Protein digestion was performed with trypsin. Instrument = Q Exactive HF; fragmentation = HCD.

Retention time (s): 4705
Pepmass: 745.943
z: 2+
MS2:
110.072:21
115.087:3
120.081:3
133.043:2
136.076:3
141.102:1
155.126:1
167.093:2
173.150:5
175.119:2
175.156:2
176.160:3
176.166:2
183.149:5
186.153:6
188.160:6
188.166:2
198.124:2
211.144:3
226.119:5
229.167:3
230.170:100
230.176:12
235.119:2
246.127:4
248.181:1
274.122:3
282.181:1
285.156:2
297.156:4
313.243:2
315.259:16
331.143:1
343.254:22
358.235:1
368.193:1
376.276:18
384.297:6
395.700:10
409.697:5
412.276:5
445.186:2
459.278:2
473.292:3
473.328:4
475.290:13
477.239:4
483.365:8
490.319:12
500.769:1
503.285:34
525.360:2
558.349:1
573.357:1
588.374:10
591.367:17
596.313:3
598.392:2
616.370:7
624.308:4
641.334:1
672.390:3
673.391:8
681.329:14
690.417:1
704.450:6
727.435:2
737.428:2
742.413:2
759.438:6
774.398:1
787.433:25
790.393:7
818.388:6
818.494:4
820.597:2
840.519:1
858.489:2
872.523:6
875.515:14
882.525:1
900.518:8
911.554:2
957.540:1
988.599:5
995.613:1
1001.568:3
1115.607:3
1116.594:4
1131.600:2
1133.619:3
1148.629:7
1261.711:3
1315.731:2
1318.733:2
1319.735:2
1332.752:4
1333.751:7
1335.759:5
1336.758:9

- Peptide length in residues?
  It contains 9 residues.

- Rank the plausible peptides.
  [TMT6plex]-LC[Carbamidomethyl]IGNITNK[TMT6plex]
Certainty: 0.99

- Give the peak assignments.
  133.043 = imm(C(cam)); 230.170 = whole tag; 285.156 = int. IGN; 315.259 = a1; 331.143 = int. C[Carbamidomethyl]IG; 343.254 = b1; 376.276 = y1; 445.186 = int. C[Carbamidomethyl]IGN; 473.292 = y2-NH3; 475.290 = a2; 490.319 = y2; 503.285 = b2; 573.357 = y3-H2O; 588.374 = a3; 591.367 = y3; 616.370 = b3; 673.391 = b4; 704.450 = y4; 737.428 = parent-NH3++; 759.438 = a5; 787.433 = b5; 818.494 = y5; 858.489 = y6-NH3; 872.523 = a6; 875.515 = y6; 900.518 = b6; 988.599 = y7; 1001.568 = b7; 1115.607 = b8; 1131.600 = y8-NH3; 1148.629 = y8